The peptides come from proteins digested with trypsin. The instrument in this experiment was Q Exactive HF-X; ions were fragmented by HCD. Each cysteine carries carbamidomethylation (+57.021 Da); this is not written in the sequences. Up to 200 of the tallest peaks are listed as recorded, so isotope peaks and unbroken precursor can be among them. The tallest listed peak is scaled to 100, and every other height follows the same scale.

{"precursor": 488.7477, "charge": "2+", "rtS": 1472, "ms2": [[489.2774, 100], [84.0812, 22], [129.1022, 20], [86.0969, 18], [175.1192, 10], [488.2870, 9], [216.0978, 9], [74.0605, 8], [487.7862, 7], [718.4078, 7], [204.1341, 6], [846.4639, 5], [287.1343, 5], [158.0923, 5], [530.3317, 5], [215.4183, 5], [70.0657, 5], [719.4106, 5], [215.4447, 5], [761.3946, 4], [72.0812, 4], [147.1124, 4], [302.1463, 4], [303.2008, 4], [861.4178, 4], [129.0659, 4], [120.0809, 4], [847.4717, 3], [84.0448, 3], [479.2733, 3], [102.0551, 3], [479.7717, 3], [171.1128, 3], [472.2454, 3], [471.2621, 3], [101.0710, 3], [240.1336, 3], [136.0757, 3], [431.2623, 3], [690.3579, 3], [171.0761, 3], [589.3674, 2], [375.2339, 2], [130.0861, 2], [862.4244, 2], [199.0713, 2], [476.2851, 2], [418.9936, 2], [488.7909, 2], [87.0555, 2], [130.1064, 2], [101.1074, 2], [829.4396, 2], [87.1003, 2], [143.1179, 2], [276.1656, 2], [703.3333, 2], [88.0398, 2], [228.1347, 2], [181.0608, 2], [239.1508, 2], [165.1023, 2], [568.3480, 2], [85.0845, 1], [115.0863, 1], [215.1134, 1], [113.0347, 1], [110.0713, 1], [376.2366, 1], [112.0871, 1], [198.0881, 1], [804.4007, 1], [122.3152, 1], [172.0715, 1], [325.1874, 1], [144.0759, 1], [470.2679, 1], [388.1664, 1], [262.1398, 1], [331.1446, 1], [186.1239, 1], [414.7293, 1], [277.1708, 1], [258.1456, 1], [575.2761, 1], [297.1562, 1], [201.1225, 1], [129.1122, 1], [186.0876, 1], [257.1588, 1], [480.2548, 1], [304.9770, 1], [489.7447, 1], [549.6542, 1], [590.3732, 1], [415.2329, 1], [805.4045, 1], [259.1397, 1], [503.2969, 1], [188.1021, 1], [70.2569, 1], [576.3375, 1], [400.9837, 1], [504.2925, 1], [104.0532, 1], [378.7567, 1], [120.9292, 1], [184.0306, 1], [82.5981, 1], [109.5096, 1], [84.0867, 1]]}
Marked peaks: 72.0812 is V immonium, 74.0605 is a(1), 84.0448 is Q-17 immonium, 84.0812 is K-17 immonium, 85.0845 is K-17 immonium 13C, 87.0555 is N immonium, 101.0710 is Q immonium, 101.1074 is K immonium, 129.1022 is y(1)-18, 130.0861 is y(1)-17, 130.1064 is y(1)-18 13C, 147.1124 is y(1), 186.1239 is y(2)-18, 188.1021 is a(2), 198.0881 is b(2)-18, 199.0713 is b(2)-17, 204.1341 is y(2), 216.0978 is b(2), 259.1397 is a(3), 287.1343 is b(3), 303.2008 is y(3), 331.1446 is int. ACV, 388.1664 is int. CVQ, 431.2623 is y(4), 530.3317 is y(5), 690.3579 is y(6), 761.3946 is y(7)
Possible peptides:
* TNACVQVGK (0.99)
Elemental formula: C39H69N13O14S | Theoretical neutral mass: 975.4808 Da | Share of listed intensity explained: 29% | Backbone bonds with an ion: 7 of 8 | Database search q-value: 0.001 | Residues whose order the peaks leave open: T1-N2